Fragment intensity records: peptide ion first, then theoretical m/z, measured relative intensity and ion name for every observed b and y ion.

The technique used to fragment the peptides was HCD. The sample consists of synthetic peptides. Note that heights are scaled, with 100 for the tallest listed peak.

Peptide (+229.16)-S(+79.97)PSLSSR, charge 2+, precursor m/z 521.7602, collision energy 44
BEGIN PEAKS
175.1190; 100 y(1)
262.1510; 10 y(2)
275.1532; 7 y(5)++
349.1830; 12 y(3)
397.1686; 22 b(1)
462.2671; 9 y(4)
549.2991; 16 y(5)
646.3519; 62 y(6)
END PEAKS

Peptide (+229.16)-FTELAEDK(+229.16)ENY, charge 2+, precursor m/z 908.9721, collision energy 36
BEGIN PEAKS
377.2386; 52 b(1)
478.2863; 27 b(2)
607.3289; 100 b(3)
696.8924; 22 b(8)++
720.4130; 66 b(4)
761.4137; 43 b(9)++
782.4246; 100 y(4)
791.4501; 48 b(5)
818.4351; 37 b(10)++
897.4515; 33 y(5)
920.4927; 38 b(6)
1026.4941; 28 y(6)
1035.5197; 88 b(7)
1097.5312; 39 y(7)
1210.6154; 28 y(8)
1339.6578; 15 y(9)
1440.7056; 30 y(10)
END PEAKS

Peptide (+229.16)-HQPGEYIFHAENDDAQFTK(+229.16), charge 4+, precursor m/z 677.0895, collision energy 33
BEGIN PEAKS
239.1653; 6 y(2)++
248.1475; 10 b(2)++
296.6739; 1 b(3)++
312.6996; 5 y(3)++
325.1846; 9 b(4)++
367.2291; 20 b(1)
376.2757; 56 y(1)
376.7289; 1 y(4)++
389.7059; 20 b(5)++
471.2375; 17 b(6)++
477.3234; 100 y(2)
495.2877; 36 b(2)
513.5912; 2 b(11)+++
527.7796; 8 b(7)++
551.6055; 1 b(12)+++
589.9478; 5 b(13)+++
601.3138; 6 b(8)++
624.3918; 64 y(3)
628.2901; 20 b(14)+++
649.3619; 1 b(4)
651.9691; 3 b(15)+++
669.8433; 12 b(9)++
705.3618; 10 b(10)++
752.4504; 6 y(4)
769.8831; 9 b(11)++
778.4045; 6 b(5)
826.9046; 4 b(12)++
884.4180; 8 b(13)++
941.4678; 5 b(6)
941.9315; 34 b(14)++
977.4501; 16 b(15)++
1041.4794; 7 b(16)++
1054.5519; 5 b(7)
1201.6204; 6 b(8)
1338.6792; 1 b(9)
END PEAKS

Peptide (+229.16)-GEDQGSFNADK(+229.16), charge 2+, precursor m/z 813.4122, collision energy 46
BEGIN PEAKS
287.1917; 26 b(1)
376.2757; 66 y(1)
416.2343; 27 b(2)
491.3027; 10 y(2)
531.2612; 100 b(3)
548.2852; 7 y(8)++
562.3398; 9 y(3)
659.3198; 17 b(4)
676.3827; 6 y(4)
716.3412; 13 b(5)
803.3733; 13 b(6)
950.4417; 6 b(7)
1064.4846; 7 b(8)
END PEAKS

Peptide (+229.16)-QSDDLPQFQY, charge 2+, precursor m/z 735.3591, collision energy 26
BEGIN PEAKS
182.0812; 2 y(1)
310.1397; 6 y(2)
457.2082; 4 y(3)
560.2878; 2 b(3)
675.3147; 21 b(4)
682.3195; 15 y(5)
788.3987; 100 b(5)
885.4515; 2 b(6)
1013.5101; 48 b(7)
1160.5785; 23 b(8)
1288.6371; 1 b(9)
END PEAKS